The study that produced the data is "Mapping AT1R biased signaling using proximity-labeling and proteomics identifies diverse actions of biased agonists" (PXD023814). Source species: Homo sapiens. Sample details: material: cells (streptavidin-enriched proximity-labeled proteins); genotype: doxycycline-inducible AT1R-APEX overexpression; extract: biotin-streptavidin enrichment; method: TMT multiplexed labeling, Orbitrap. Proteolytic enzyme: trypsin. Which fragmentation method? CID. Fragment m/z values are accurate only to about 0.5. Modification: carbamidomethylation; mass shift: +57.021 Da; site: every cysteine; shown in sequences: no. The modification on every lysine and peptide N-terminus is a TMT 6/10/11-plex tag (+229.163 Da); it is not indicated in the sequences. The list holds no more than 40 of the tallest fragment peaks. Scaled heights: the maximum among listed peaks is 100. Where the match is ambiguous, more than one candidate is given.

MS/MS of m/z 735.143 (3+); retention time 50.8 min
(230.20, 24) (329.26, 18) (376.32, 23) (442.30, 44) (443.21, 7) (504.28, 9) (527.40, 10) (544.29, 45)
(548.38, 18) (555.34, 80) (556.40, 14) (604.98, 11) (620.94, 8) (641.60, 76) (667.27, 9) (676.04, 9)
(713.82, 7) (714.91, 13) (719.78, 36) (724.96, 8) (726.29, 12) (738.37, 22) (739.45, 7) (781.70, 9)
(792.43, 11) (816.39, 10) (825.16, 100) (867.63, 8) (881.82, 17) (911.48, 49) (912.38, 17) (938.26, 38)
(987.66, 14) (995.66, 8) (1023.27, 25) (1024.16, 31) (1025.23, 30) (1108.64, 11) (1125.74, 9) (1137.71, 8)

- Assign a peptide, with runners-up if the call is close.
  1. VLIPSQQIKPPPAK - secure

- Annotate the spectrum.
  376.32: y1, 544.29: y3, 738.37: y5, 548.38: y6 2+, 604.98: y7 2+, 825.16: y11 2+, 881.82: y12 2+, 938.26: y13 2+, 329.26: b1, 442.30: b2, 555.34: b3, 739.45: b5, 867.63: b6, 995.66: b7, 1108.64: b8, 527.40: a3, 443.21: b2 isotope, 556.40: b3 isotope

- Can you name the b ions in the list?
  b1, b2, b3, b5, b6, b7 and b8.